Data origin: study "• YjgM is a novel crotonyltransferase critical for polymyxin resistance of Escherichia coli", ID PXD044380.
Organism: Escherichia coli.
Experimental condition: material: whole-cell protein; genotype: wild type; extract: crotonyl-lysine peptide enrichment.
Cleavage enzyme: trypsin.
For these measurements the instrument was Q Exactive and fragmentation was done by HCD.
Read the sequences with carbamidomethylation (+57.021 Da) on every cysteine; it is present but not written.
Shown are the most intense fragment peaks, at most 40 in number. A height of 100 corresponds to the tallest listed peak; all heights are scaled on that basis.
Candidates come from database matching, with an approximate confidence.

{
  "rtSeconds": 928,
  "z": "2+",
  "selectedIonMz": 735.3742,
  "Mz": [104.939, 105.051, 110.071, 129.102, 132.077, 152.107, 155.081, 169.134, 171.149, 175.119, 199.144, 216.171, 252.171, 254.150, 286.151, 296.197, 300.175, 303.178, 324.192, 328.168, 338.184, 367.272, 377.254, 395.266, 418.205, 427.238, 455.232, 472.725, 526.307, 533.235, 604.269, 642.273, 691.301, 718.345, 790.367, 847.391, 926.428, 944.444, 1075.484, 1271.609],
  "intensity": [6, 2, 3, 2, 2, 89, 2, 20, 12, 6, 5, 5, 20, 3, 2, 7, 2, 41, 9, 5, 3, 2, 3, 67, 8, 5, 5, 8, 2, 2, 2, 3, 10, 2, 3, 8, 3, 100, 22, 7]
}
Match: VVK[+68.0262]MPGVSADDQR (prob. 0.99)
Elemental formula: C62H104N18O21S
Mass error: -0.4 ppm
Matched intensity: 66%
Source protein: Low-affinity inorganic phosphate transporter PitA (pitA, P0AFJ9)
Species: Escherichia coli
Observed mass: 1468.734 Da
Order not shown by the fragments: none
Fragment assignments: 155.081 (PG internal) | 171.149 (a2) | 175.119 (y1) | 199.144 (b2) | 254.150 (PGV internal) | 286.151 (y2-NH3) | 296.197 (VK[+68.0262] internal) | 300.175 (K[+68.0262]M-CO internal) | 303.178 (y2) | 328.168 (K[+68.0262]M internal) | 367.272 (a3) | 377.254 (b3-H2O) | 395.266 (b3) | 418.205 (y3) | 427.238 (VK[+68.0262]M internal) | 472.725 (y9++) | 526.307 (b4) | 533.235 (y4) | 604.269 (y5) | 691.301 (y6) | 790.367 (y7) | 847.391 (y8) | 926.428 (y9-H2O) | 944.444 (y9) | 1075.484 (y10) | 1271.609 (y11)